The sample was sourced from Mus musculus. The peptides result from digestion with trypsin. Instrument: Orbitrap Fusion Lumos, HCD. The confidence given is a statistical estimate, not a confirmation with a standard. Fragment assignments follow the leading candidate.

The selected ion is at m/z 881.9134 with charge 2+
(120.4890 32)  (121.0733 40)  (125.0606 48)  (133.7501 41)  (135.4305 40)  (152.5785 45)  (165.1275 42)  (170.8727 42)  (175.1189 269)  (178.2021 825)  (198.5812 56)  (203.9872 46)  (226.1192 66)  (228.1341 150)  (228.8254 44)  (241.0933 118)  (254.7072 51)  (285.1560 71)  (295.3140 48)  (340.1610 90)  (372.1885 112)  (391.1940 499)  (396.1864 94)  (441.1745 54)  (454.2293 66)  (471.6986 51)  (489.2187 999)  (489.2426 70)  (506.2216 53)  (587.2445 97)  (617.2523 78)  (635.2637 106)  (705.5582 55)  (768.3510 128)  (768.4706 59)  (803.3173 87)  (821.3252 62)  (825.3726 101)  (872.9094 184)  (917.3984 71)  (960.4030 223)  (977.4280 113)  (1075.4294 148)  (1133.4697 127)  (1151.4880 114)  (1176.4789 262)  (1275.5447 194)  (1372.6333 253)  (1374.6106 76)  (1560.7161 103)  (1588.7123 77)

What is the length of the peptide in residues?
Length: 16 residues.

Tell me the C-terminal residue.
Arginine, written R.

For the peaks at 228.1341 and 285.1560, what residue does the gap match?
The observed gap, 57.0219, agrees with the residue mass of glycine (G), 57.0215.

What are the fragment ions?
y1 +R = 175.1189, y3 +SE = 391.1940, y4 +D = 506.2216, y5 +E = 635.2637, y8 +GER = 977.4280, y8 2+ = 489.2187, y14 2+ = 768.3510, y15 2+ +N = 825.3726, b2 +LN = 228.1341, b3 +G = 285.1560, b4 +S = 372.1885, b13 = 1372.6333, b15 +SE = 1588.7123, y5-H2O = 617.2523, y8-NH3 = 960.4030, y9-NH3 = 1075.4294, y10-NH3 = 1176.4789, y11-NH3 = 1275.5447, y12-NH3 = 1374.6106, b5-NH3 = 454.2293, a15 = 1560.7161, precursor-H2O 2+ = 872.9094

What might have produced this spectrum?
LNGSVVTDGEREDSER [confident, 99%]

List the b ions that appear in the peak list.
b2, b3, b4, b13 and b15.